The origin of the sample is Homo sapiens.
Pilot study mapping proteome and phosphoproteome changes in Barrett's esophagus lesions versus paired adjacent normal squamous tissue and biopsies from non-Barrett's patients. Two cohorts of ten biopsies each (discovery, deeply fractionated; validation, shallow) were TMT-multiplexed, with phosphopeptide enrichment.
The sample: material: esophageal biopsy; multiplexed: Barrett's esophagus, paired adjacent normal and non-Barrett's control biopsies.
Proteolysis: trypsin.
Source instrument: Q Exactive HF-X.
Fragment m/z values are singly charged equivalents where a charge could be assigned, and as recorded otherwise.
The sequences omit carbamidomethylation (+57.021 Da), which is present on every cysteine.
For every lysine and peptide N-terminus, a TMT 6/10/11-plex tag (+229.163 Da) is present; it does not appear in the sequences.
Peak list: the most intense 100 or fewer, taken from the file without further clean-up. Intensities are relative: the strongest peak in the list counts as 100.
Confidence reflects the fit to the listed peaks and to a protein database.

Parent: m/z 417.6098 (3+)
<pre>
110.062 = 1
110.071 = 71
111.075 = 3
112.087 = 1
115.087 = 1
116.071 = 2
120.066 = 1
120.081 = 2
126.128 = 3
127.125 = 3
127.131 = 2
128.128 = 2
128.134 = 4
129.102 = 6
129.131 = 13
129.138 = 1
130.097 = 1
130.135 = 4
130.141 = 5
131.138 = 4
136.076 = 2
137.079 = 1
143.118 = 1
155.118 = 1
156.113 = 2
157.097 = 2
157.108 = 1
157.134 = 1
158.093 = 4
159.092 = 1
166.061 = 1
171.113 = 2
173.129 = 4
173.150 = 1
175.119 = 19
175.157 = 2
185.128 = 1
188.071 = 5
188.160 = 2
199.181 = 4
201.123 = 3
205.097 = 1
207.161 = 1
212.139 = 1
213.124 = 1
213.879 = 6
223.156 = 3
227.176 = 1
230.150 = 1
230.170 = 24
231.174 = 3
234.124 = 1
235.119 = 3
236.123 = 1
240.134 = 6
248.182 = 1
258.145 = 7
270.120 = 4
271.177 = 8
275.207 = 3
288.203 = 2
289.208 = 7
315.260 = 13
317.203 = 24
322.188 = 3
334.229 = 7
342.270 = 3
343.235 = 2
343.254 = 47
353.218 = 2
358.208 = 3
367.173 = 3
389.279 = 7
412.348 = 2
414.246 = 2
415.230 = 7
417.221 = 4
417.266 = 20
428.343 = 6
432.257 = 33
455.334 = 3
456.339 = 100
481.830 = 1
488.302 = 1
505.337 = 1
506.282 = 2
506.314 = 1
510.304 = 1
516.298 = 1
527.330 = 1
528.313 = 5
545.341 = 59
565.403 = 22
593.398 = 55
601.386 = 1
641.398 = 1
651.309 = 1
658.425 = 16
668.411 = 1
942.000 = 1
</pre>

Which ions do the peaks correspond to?
456.339 [b2]; 110.071 [imm H]; 545.341 [y5]; 593.398 [b3]; 343.254 [b1]; 432.257 [y4]; 230.170 [whole tag]; 565.403 [a3]; 175.119 [y1]; 658.425 [y6]; 315.260 [a1]; 129.131 [reporter ion]; 271.177 [y2-NH3]; 258.145 [int. LGS]; 415.230 [y4-NH3]; 428.343 [a2]; 240.134 [int. LGS-H2O]; 130.141 [reporter ion]; 528.313 [y5-NH3]; 158.093 [y1-NH3]; 173.129 [int. SI-CO]; 199.181 [int. IL-CO]; 130.135 [reporter ion]; 128.134 [reporter ion]; 131.138 [reporter ion]; 201.123 [int. SI]; 111.075 [imm H isotope]; 231.174 [whole tag isotope]; 358.208 [y3-NH3]; 126.128 [reporter ion]; 127.125 [reporter ion]; 288.203 [y2]; 171.113 [int. LG]; 414.246 [y4-H2O]; 128.128 [reporter ion]; 127.131 [reporter ion]; 112.087 [imm R-NH3]; 227.176 [int. IL]; 527.330 [y5-H2O]; 129.138 [reporter ion]; 641.398 [y6-NH3]; 157.108 [y1-H2O]; 143.118 [int. LG-CO]

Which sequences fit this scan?
#1 ILHILGSIR 99%